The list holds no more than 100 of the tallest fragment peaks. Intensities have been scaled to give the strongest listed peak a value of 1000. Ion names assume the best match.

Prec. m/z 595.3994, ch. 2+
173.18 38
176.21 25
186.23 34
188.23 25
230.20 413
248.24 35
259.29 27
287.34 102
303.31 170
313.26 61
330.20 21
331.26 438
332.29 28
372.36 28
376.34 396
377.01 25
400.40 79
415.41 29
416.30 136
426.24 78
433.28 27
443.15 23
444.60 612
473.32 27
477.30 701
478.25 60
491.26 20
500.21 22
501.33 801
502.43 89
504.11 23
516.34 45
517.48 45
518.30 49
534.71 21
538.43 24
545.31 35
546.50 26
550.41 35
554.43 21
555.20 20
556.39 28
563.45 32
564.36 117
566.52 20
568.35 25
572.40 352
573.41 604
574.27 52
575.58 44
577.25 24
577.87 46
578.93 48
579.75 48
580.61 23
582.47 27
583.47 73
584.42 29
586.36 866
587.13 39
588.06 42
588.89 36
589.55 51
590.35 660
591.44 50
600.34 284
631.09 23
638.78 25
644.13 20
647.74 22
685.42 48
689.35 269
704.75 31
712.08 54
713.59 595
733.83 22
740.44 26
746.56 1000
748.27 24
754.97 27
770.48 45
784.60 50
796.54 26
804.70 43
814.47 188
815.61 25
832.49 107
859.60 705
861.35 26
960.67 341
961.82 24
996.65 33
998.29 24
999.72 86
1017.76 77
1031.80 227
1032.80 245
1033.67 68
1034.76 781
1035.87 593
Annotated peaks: 303.31 (a1); 331.26 (b1); 376.34 (y1); 416.30 (a2); 426.24 (b2-H2O); 473.32 (a3); 477.30 (y2); 478.25 (y2 iso1); 501.33 (b3); 502.43 (b3 iso1); 582.47 (b4-H2O); 586.36 (prec-H2O++); 590.35 (y3); 591.44 (y3 iso1); 600.34 (b4); 689.35 (y4); 713.59 (b5); 746.56 (y5); 796.54 (b6-H2O); 814.47 (b6); 815.61 (b6 iso1); 859.60 (y6)
Proposed peptides: {"[TMT6plex]-TLGVITK[TMT6plex]": 0.80, "[TMT6plex]-TLGVLTK[TMT6plex]": 0.15}
I/L variants: identical fragment masses.

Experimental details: This one is from Paratrimastix pyriformis. Sample conditions: material: cells; tmt channels: differential centrifugation subcellular fractions (LOPIT). For digestion, trypsin was used. Note that the data were acquired on Orbitrap Fusion with CID fragmentation. Low-resolution MS/MS; allow 0.5 m/z on fragment masses.